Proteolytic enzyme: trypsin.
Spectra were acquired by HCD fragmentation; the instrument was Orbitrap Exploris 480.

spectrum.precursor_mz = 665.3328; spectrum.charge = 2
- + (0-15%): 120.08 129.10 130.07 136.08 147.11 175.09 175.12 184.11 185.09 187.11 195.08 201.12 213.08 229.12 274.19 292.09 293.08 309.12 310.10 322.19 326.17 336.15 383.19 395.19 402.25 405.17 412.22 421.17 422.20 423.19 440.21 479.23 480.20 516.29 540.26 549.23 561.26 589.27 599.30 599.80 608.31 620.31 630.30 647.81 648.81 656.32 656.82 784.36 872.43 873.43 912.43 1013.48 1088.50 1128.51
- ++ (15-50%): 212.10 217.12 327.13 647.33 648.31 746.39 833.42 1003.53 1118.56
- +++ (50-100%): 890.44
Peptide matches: {"NPDLGSVMNQVR": "99%"}
Modified residues: none | Monoisotopic mass: 1328.6507 Da | Explained intensity: 76% | Bonds covered: 11 of 11 | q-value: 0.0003 | Measured neutral mass: 1328.651 Da | Order not shown by the fragments: none
Fragment annotation:
  890.44 y8
  1003.53 y9
  212.10 b2
  647.33 y5
  833.42 y7
  746.39 y6
  1118.56 y10
  327.13 b3
  213.08 internal PD
  175.12 y1
  516.29 y4
  310.10 b3-NH3
  608.31 y11 2+
  195.08 b2-NH3
  309.12 b3-H2O
  423.19 b4-NH3
  440.21 b4
  274.19 y2
  201.12 internal DL-CO
  656.82 precursor-NH3 2+
  402.25 y3
  326.17 internal PDL
  184.11 a2
  480.20 b5-NH3
  185.09 internal PD-CO
  599.80 y11-H2O 2+ iso1
  873.43 y8-H2O iso1
  229.12 internal DL
  656.32 precursor-H2O 2+
  872.43 y8-H2O
  187.11 internal SV
  630.30 y5-NH3
  599.30 y11-H2O 2+
  383.19 internal PDLG
  412.22 a4
  422.20 b4-H2O